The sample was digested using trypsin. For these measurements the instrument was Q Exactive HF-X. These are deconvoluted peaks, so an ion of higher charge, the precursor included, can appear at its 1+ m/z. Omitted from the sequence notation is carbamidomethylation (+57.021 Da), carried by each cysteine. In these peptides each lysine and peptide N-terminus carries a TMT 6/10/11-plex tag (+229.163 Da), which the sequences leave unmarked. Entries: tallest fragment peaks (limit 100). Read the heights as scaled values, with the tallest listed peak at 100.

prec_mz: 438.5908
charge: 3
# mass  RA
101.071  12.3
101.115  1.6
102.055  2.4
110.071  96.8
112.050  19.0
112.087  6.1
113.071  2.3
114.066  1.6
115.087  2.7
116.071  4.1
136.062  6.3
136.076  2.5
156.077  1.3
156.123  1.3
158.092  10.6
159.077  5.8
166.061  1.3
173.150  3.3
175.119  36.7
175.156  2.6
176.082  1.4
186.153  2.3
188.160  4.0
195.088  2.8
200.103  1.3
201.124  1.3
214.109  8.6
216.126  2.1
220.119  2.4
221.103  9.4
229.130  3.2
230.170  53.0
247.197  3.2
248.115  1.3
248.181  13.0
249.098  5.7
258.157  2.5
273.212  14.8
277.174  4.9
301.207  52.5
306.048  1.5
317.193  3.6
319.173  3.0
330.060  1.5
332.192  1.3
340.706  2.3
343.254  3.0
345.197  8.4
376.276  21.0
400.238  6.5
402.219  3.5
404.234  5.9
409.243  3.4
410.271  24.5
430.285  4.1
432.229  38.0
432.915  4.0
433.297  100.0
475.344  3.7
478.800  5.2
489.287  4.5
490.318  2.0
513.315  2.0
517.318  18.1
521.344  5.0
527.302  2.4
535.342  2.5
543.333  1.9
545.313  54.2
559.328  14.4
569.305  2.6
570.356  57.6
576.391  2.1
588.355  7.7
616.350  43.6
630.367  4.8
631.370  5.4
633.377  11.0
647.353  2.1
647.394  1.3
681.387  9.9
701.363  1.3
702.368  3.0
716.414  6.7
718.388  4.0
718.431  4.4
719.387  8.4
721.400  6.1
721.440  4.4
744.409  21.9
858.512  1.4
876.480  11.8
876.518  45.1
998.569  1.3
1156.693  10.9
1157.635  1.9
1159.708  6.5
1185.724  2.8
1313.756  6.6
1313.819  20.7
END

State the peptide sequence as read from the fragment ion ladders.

The uncharged mass of the precursor at m/z 438.5908 (3+) is 1312.751 Da.

Take water plus a proton (19.018) as the start and read the y series from the C-terminus:
y1 376.276: +357.258 = K(+229.16)
y2 433.297: +57.021 = G
y3 570.356: +137.059 = H
Difference between MH+ and the last y ion: 743.40 = a stretch of undetermined residues

b ladder, read from the N-terminal end, beginning with a proton (1.007):
b1 345.197: +344.190 = D with the terminal +229.16
b2 432.229: +87.032 = S
b3 545.313: +113.084 = L/I
b4 616.350: +71.037 = A
b5 744.409: +128.059 = Q
Spacing between the final b ion and MH+ minus water: 551.34 = a stretch of undetermined residues

The match is the peptide DSLAQHGK. Its calculated mass is 1312.750 Da. The mass differences alone cannot distinguish L from I.

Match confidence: confident
Matched peaks: 376.276 y1 | 433.297 y2 | 570.356 y3 | 345.197 b1 | 432.229 b2 | 545.313 b3 | 616.350 b4 | 744.409 b5 | 681.387 y4-NH3 | 527.302 b3-H2O | 404.234 a2 | 517.318 a3 | 588.355 a4 | 716.414 a5 | 432.915 prec-NH3+++ | 1313.756 prec | 195.088 int HG | 200.103 int AQ | 201.124 int SL | 101.071 Imm-Q | 110.071 Imm-H | 230.170 whole tag